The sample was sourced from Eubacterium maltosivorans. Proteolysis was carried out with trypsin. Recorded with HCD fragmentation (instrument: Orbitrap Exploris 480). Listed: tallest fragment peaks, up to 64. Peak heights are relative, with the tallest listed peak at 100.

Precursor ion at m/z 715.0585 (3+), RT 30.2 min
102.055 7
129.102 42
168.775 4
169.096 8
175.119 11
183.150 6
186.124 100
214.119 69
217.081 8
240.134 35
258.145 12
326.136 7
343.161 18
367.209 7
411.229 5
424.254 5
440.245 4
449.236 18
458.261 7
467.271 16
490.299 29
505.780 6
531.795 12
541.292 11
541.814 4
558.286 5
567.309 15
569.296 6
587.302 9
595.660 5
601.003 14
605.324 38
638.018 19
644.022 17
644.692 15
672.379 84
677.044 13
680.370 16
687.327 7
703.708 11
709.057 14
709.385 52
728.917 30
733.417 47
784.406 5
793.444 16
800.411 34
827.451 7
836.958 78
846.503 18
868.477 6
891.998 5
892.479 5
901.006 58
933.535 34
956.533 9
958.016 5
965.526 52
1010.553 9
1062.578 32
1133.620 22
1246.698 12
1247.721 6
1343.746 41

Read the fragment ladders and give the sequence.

Precursor m/z 715.0585 at 3+ works out to 2142.154 Da neutral mass.

y series, C-terminal residue first, counted from water plus a proton (19.018):
y1 175.119: +156.101 = R
y? 490.299: +315.180 = a gap, left open
y? 605.324: +115.025 = D
y? 733.417: +128.093 = K
y? 846.503: +113.086 = L/I
y? 933.535: +87.032 = S
y? 1062.578: +129.043 = E
y? 1133.620: +71.042 = A
y? 1246.698: +113.078 = L/I
y? 1343.746: +97.048 = P
Last y -> MH+ (whole peptide): 799.41 = a gap, left open

b ladder as read from the N-terminus, with a proton (1.007) as the base:
b2 214.119: +213.112 = tentatively G + R, or N + V, order unknown
b3 343.161: +129.042 = E
b5 558.286: +215.125 = tentatively K + S, order unknown
b6 687.327: +129.041 = E
b7 800.411: +113.084 = L/I
b9 1010.553: +210.142 = tentatively L/I + P, order unknown

These steps get as far as [gap 213.112]E[gap 215.125]ELPLAESLKD[gap 315.180]R, leaving the gaps open. Mass does not tell L from I, so L stands for either.

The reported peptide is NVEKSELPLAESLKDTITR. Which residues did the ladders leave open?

NV accounts for the 213.112 gap (calc. 213.111).
KS accounts for the 215.125 gap (calc. 215.127).
TIT accounts for the 315.180 gap (calc. 315.179).
Calculated mass 2142.153 Da; observed 2142.154 Da.

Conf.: 0.99
Ions assigned: 186.124: a2; 672.379: y12++; 836.958: y15++; 214.119: b2; 901.006: y16++; 709.385: precursor-NH3+++; 965.526: y17++; 733.417: y6; 1343.746: y12; 605.324: y5; 240.134: internal-EK-H2O; 933.535: y8; 800.411: b7; 1062.578: y9; 728.917: y13++; 490.299: y4; 1133.620: y10; 449.236: b8++; 846.503: y7; 343.161: b3; 644.022: y17+++; 793.444: y14++; 467.271: y8++; 567.309: y10++; 709.057: precursor-H2O+++; 601.003: y16+++; 677.044: y18+++; 1246.698: y11; 531.795: y9++; 258.145: internal-EK; 175.119: y1; 541.292: b10++; 956.533: y17-H2O++; 1010.553: b9; 217.081: internal-SE; 367.209: y6++; 687.327: b6; 326.136: b3-NH3; 102.055: E immonium; 458.261: y8-H2O++; 505.780: b9++; 891.998: y16-H2O++; 558.286: b5